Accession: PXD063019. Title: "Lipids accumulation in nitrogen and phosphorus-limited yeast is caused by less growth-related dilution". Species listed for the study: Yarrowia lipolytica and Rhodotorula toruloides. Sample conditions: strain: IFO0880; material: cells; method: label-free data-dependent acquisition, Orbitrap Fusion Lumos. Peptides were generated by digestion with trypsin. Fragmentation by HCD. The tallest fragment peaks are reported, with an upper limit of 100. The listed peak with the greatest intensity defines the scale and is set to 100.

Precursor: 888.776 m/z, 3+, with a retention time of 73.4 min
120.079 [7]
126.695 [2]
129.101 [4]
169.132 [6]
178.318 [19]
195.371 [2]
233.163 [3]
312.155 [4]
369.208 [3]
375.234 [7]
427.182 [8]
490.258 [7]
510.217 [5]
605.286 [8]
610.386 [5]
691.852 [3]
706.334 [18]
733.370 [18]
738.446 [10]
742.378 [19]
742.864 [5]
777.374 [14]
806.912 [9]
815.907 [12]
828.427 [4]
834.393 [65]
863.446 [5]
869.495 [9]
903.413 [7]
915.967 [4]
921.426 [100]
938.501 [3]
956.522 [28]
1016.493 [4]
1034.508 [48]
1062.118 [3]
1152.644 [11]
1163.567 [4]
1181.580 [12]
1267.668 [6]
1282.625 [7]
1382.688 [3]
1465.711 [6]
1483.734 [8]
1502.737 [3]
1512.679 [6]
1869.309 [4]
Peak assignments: [(375.234, "y3 +TVR"), (490.258, "y4 +D"), (605.286, "y5 +D"), (706.334, "y6 +T"), (777.374, "y7 +A"), (834.393, "y8 +G"), (921.426, "y9 +S"), (1034.508, "y10 +L"), (1181.580, "y11 +F"), (1282.625, "y12 +T"), (1512.679, "y14 +DD"), (610.386, "b6"), (738.446, "b7 +Q"), (869.495, "b8 +M"), (956.522, "b9 +S"), (1152.644, "b11 +PV"), (1267.668, "b12 +D"), (1382.688, "b13 +D"), (691.852, "b13++"), (1483.734, "b14 +T"), (742.378, "b14++"), (815.907, "b15++ +F"), (915.967, "b17++ +LS"), (903.413, "y9-H2O"), (1016.493, "y10-H2O"), (1163.567, "y11-H2O"), (938.501, "b9-H2O"), (733.370, "b14-H2O++"), (806.912, "b15-H2O++"), (863.446, "b16-H2O++"), (312.155, "internal-PVD"), (427.182, "internal-PVDD"), (120.079, "immonium F")]
Top hit: KPVTALQMSPVDDTFLSGATDDTVR
Assignment confidence: 0.99
Close rivals: none in contention
PTMs: none; Molecular formula: C114H186N30O41S; Theoretical neutral mass: 2663.3112 Da; Bond coverage: 16 of 24; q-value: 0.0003; Precursor neutral mass: 2663.306 Da; Order not shown by the fragments: K1-L6, P10-V11, T23-R25